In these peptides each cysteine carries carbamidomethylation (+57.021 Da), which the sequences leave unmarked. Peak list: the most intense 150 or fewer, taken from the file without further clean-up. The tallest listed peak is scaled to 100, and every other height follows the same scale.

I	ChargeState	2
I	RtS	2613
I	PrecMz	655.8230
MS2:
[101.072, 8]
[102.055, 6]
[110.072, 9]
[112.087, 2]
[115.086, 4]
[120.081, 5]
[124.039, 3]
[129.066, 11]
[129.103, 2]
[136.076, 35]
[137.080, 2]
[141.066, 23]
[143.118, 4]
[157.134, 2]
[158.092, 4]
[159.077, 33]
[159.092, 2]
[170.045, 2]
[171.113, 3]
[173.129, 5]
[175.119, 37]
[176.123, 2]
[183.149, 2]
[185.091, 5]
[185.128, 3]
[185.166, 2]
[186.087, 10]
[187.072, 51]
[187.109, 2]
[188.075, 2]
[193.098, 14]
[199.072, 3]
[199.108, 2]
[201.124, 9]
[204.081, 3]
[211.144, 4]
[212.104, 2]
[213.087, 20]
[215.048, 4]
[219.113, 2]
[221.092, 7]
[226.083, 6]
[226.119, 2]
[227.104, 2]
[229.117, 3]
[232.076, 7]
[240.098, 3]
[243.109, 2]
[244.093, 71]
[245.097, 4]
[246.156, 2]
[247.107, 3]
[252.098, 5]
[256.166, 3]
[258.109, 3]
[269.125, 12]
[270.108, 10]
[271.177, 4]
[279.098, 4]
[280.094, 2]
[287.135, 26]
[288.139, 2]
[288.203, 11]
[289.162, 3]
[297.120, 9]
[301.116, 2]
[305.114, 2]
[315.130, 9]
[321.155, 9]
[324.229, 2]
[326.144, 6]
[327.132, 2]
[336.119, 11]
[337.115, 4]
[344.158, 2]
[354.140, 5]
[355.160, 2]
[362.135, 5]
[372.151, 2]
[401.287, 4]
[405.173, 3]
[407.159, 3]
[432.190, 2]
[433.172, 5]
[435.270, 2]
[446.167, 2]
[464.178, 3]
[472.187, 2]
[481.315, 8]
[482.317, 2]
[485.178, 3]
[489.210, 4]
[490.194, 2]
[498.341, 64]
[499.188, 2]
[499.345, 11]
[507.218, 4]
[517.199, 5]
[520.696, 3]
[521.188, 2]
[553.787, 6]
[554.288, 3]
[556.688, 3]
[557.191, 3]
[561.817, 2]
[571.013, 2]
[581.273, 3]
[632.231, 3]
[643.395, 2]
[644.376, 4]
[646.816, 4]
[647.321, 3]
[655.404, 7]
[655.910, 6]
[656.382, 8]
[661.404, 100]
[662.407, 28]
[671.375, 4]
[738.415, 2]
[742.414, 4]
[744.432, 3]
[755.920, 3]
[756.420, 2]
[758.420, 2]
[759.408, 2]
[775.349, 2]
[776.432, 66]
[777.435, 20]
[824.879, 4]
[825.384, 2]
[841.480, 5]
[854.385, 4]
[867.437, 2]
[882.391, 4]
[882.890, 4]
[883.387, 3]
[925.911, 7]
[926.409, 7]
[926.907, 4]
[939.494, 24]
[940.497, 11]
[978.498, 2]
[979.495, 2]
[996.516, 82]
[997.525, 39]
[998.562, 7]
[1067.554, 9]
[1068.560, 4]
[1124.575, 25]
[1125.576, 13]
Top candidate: GEGAGYDYPILR (prob. 0.99)
Theoretical neutral mass: 1309.6303 Da; Mass error: +0.9 ppm; Cleavages seen: 10 of 11; Protein: Alanine--tRNA ligase (alaS, Q0RF65); Order not shown by the fragments: G1-E2
Interpreted peaks: 101.072: int(GA-CO) | 102.055: imm(E) | 112.087: imm(R-NH3) | 129.066: int(GA) | 136.076: imm(Y) | 137.080: imm(Y) isotope | 158.092: y1-NH3 | 159.077: a2 | 175.119: y1 | 176.123: y1 isotope | 183.149: int(PI-CO) | 186.087: int(GAG) | 187.072: b2 | 188.075: b2 isotope | 193.098: int(GY-CO) | 211.144: int(PI) | 221.092: int(GY) | 226.083: b3-H2O | 240.098: int(EGA-H2O) | 244.093: b3 | 245.097: b3 isotope | 258.109: int(EGA) | 271.177: y2-NH3 | 279.098: int(YD) | 287.135: a4 | 288.139: a4 isotope | 288.203: y2 | 297.120: b4-H2O | 315.130: b4 | 324.229: int(PIL) | 336.119: int(GYD) | 344.158: a5 | 354.140: b5-H2O | 372.151: b5 | 401.287: y3 | 407.159: int(AGYD) | 481.315: y4-NH3 | 482.317: y4-NH3 isotope | 498.341: y4 | 499.345: y4 isotope | 517.199: b6-H2O | 553.787: y10-H2O++ | 554.288: y10-H2O++ isotope | 632.231: b7-H2O | 644.376: y5-NH3 | 646.816: parent-H2O++ | 647.321: parent-H2O++ isotope | 661.404: y5 | 662.407: y5 isotope | 758.420: y6-H2O | 759.408: y6-NH3 | 776.432: y6 | 777.435: y6 isotope | 939.494: y7 | 940.497: y7 isotope | 978.498: y8-H2O | 979.495: y8-NH3 | 996.516: y8 | 997.525: y8 isotope | 1067.554: y9 | 1068.560: y9 isotope | 1124.575: y10 | 1125.576: y10 isotope

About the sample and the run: This one is from Frankia alni ACN14a. Proteomic profiling of the nitrogen-fixing actinobacterium Frankia alni ACN14a to define proteins involved in its molecular dialogue with its actinorhizal plant host. Recorded for this sample: strain: ACN14a. The sample was digested using trypsin. MS instrument: Q Exactive.